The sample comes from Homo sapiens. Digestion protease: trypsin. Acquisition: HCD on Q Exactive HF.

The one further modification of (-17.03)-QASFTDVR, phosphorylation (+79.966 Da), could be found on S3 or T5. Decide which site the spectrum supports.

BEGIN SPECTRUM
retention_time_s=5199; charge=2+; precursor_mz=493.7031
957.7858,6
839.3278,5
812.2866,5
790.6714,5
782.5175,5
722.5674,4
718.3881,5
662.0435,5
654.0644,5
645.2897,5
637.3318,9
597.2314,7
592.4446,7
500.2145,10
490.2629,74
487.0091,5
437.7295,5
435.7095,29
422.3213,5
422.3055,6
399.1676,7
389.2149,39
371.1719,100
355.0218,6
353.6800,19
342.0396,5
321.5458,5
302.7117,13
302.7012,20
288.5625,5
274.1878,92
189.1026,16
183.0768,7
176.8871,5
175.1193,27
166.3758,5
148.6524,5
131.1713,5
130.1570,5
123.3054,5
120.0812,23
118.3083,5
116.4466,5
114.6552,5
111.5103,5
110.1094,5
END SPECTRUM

The modification lies on S3, hence (-17.03)-QAS(+79.97)FTDVR. Putting the modification on S3 matches y4+ at 490.2629 and y5+ at 637.3318; putting it on T5 does not.

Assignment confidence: 99%
Marked peaks:
* 120.0812 = F immonium
* 175.1193 = y1+
* 183.0768 = b2+
* 274.1878 = y2+
* 353.6800 = y6-H3PO4++
* 389.2149 = y3+
* 399.1676 = b4-H3PO4+
* 490.2629 = y4+
* 500.2145 = b5-H3PO4+
* 637.3318 = y5+
* 812.2866 = b7+